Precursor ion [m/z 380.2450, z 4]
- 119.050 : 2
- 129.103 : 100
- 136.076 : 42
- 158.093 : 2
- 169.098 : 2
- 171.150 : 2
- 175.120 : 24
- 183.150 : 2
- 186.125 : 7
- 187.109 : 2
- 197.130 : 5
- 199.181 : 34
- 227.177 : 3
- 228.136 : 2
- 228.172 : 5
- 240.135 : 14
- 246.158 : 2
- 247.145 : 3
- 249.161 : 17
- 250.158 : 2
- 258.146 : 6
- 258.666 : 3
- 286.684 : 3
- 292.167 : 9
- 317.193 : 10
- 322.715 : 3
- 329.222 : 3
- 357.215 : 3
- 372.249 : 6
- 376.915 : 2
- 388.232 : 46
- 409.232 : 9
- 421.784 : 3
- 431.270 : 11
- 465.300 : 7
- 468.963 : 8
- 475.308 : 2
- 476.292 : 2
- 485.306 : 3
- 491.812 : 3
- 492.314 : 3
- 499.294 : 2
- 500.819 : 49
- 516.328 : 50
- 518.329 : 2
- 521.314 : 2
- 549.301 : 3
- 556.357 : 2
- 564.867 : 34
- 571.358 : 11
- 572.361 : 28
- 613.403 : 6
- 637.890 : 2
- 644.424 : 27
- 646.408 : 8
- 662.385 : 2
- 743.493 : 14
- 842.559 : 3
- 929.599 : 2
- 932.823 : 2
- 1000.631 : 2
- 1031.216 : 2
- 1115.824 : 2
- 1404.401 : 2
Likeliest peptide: LLYKASVVKKAAAR
Confidence in the match: 99%
Lower-ranked matches: none found
Formula: C70H124N20O17 | Calculated mass: 1516.9453 Da | Matched intensity: 67% | Cleavages seen: 13 of 13 | Measured neutral mass: 1516.951 Da
Peak identities: [(516.328, "y5"), (500.819, "y10^2"), (388.232, "y4"), (136.076, "imm(Y)"), (199.181, "a2"), (564.867, "y11^2"), (644.424, "y6"), (175.120, "y1"), (743.493, "y7"), (240.135, "internal-ASV-H2O"), (571.358, "b5-H2O"), (431.270, "y12^3"), (317.193, "y3"), (292.167, "internal-YK"), (468.963, "y13^3"), (465.300, "y9^2"), (258.146, "internal-ASV"), (372.249, "y7^2"), (228.172, "internal-VK"), (227.177, "b2"), (492.314, "y10-H2O^2+i"), (491.812, "y10-H2O^2"), (322.715, "y6^2"), (421.784, "y8^2"), (842.559, "y8"), (357.215, "internal-ASVV"), (258.666, "y5^2"), (246.158, "y2"), (158.093, "y1-NH3"), (1000.631, "y10"), (556.357, "y11-NH3^2"), (637.890, "y12-NH3^2"), (187.109, "internal-SV"), (929.599, "y9"), (376.915, "y11^3"), (476.292, "internal-LYKA"), (169.098, "internal-SV-H2O")]

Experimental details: The sample was sourced from Homo sapiens. Protease used: trypsin. MS/MS fragmentation: HCD.